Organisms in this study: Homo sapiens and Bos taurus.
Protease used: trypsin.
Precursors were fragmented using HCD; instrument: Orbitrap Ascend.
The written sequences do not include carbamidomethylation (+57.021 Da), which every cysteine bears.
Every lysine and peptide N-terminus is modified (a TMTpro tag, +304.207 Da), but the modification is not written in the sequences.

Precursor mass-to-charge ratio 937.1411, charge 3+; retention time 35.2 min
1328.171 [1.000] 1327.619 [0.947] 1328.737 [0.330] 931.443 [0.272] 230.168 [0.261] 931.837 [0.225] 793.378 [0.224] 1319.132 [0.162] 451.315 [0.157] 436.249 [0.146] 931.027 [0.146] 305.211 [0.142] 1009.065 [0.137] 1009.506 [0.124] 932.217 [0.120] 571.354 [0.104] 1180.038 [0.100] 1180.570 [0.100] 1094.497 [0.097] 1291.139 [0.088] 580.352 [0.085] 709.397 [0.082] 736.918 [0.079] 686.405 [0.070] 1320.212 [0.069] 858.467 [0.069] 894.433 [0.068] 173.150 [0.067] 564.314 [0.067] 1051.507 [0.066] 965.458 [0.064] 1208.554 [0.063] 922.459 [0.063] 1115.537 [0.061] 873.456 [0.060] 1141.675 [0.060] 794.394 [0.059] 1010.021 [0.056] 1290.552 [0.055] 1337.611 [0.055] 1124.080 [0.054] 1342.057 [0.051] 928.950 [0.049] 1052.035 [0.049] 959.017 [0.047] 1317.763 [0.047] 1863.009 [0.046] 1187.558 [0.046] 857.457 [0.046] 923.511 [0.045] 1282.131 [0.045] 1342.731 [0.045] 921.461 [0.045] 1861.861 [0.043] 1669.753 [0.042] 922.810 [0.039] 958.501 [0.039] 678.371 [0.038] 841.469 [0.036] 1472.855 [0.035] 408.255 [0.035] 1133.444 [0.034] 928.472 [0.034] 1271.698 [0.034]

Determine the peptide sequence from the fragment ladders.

From precursor m/z 937.1411 and charge 3+, the neutral mass comes to 2808.401 Da.

The y ions, taken from the C-terminus, build up from water plus a proton (19.018):
y1 451.315: +432.297 = K(+304.21)
y2 580.352: +129.037 = E
y3 709.397: +129.045 = E
y? 1472.855: +763.458 = an unassigned stretch
Beyond the last y ion, up to the whole peptide (MH+): 1336.55 = an unassigned stretch

b ladder from the N-terminus, baseline proton = 1.007:
b1 436.249: +435.242 = M with the terminal +304.21
b2 564.314: +128.065 = Q
b4 793.378: +229.064 = possibly D + N
b5 894.433: +101.055 = T
b6 965.458: +71.025 = A
b7 1094.497: +129.039 = E
b8 1208.554: +114.057 = N
b9 1337.611: +129.057 = E

The steps fix MQ[229.064]TAENE[763.458]EEK, where a mass stands for residues that they leave open.

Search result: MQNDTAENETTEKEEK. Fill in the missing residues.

Gap 229.064 -> ND (229.070)
Gap 763.458 -> TTEK[TMTpro] (763.440)
Calculated mass 2808.427 Da; observed 2808.401 Da.

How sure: 0.99
Peak annotations: y1 (451.315); y2 (580.352); y3 (709.397); y4 2+ (571.354); y6 2+ (686.405); y7 (1472.855); y7 2+ (736.918); y9 2+ (858.467); y11 2+ (958.501); b1 (436.249); b2 (564.314); b4 (793.378); b5 (894.433); b6 (965.458); b7 (1094.497); b8 (1208.554); b9 (1337.611); b14 2+ (1115.537); b15 2+ (1180.038); a1 (408.255); cleaved tag (305.211)